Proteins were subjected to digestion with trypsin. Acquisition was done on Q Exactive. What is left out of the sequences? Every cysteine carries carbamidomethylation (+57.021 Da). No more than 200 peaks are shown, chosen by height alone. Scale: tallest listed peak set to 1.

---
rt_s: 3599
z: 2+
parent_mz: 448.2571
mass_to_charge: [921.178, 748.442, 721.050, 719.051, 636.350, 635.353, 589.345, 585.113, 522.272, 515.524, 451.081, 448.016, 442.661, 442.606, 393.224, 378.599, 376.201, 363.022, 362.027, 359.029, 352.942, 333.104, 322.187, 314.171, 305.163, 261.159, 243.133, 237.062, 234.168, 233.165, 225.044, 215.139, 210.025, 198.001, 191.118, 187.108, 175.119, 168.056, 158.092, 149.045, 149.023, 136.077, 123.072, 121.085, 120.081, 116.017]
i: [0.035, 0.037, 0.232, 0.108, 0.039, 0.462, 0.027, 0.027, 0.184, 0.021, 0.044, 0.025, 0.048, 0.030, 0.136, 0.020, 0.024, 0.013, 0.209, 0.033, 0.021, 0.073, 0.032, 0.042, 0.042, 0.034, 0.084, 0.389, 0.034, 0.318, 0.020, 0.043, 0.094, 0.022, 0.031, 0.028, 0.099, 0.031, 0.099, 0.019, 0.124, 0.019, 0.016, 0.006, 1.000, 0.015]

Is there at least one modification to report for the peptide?
No.

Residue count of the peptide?
Residues: 7.

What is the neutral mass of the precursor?
Evaluating 2 × (m/z − 1.00728) gives 894.500 Da.

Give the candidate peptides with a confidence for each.
1. FLLEAFR (secure)

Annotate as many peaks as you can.
F immonium at 120.08; F immonium+i at 121.09; y1-17 at 158.09; y1 at 175.12; internal LE-28 at 215.14; a2 at 233.17; a2+i at 234.17; internal LE at 243.13; b2 at 261.16; y2-17 at 305.16; internal LEA at 314.17; y2 at 322.19; y3-17 at 376.20; y3 at 393.22; y4 at 522.27; y5 at 635.35